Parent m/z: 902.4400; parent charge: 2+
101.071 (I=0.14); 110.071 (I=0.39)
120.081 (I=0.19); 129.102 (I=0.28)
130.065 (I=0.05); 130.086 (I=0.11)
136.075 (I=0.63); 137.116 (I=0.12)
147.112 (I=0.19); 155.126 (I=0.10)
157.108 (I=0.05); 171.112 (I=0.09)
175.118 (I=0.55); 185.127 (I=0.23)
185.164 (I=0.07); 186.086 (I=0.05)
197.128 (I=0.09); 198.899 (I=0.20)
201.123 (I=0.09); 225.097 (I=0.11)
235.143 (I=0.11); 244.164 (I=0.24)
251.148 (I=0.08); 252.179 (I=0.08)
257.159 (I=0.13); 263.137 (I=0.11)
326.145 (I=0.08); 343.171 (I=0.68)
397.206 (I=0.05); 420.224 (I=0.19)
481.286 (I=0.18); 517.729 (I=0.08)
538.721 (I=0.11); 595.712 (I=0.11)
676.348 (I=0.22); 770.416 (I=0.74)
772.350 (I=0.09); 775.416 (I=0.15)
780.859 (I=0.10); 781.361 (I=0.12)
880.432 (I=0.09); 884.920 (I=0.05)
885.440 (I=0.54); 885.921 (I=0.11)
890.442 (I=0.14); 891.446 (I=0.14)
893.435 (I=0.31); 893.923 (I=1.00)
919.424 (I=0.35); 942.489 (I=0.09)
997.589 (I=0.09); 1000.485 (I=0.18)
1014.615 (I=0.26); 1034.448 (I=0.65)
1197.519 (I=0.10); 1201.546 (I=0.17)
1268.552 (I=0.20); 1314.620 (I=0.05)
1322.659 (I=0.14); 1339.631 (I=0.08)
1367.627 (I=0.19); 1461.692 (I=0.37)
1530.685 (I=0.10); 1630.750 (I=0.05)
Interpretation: RADFLSNDDYAVYVR [fairly high, 90%]
Mods: none | Formula: C80H118N22O26 | Precursor mass error: +3.7 ppm | Matched intensity: 63% | Source protein: E3 ubiquitin-protein ligase HERC2 (HERC2, O95714) | Organism: Homo sapiens | Measured neutral mass: 1802.865 Da | Residues the ladder does not order: R1-D3, S6-N7
Ion assignments:
  893.923 parent-NH3 2+
  770.416 y6
  343.171 b3
  1034.448 b9
  136.075 imm. Y
  175.118 y1
  885.440 y7
  1461.692 y12
  919.424 b8
  893.435 parent-H2O 2+
  1268.552 b11
  420.224 y3-NH3
  120.081 imm. F
  1367.627 b12
  1000.485 y8
  1201.546 y10
  257.159 y2-NH3
  235.143 int(VY-CO)
  263.137 int(VY)
  1197.519 b10
  1530.685 b13
  171.112 int(AV)
  201.123 int(LS)
  326.145 b3-NH3
  1339.631 a12
  517.729 b9 2+
  1630.750 y14-NH3
  1314.620 y11
  157.108 y1-H2O

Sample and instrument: The specimen is from Homo sapiens. Digested with trypsin. The fragmentation method was HCD.